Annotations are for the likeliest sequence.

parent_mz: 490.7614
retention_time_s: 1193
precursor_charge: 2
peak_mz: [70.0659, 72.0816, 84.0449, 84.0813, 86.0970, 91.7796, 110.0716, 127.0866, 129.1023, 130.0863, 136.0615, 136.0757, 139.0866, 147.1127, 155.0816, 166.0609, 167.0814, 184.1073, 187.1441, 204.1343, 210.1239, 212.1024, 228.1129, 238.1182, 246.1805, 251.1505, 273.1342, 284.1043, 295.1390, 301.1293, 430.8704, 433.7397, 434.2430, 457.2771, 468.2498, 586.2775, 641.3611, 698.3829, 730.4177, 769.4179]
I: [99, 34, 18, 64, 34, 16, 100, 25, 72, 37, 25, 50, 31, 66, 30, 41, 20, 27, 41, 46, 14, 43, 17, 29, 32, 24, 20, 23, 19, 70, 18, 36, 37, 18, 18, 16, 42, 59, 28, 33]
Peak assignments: y1 +K 147.1127 | y2 +G 204.1343 | y5 +GPV 457.2771 | y7 +PS 641.3611 | y8 +G 698.3829 | y9 +A 769.4179 | y10++ +P 433.7397 | b2 +[Carbamidomethyl]-GP 212.1024 | y1-H2O 129.1023 | y1-NH3 130.0863 | a2 184.1073 | imm. P 70.0659 | imm. V 72.0816 | imm. K-NH3 84.0813 | y10++ isotope 434.2430
Rank 1: [Carbamidomethyl]-GPAGPSGPVGK (85%); else anything else (15%)
Theoretical neutral mass: 979.5087 Da
Precursor mass error: -0.5 ppm
Backbone bonds with an ion: 7 of 10
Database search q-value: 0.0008
Protein match: Collagen alpha-2(I) chain (Col1a2, Q01149)
Position in protein: 1060-1070
Protein's organism: Mus musculus
Neutral mass: 979.508 Da
Residues whose order the peaks leave open: P5-S6, G7-V9

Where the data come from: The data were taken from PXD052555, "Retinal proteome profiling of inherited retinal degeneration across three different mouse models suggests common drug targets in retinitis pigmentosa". The sample was sourced from Mus musculus. Recorded for this sample: material: retina; genotype: Pde6b rd10 homozygous; health: retinitis pigmentosa model; time: postnatal day 38; setting: dark rearing to postnatal day 28, then cyclic light rearing for 9 days; sex: female. Digest: trypsin. MS2 spectra: HCD, acquired on Q Exactive.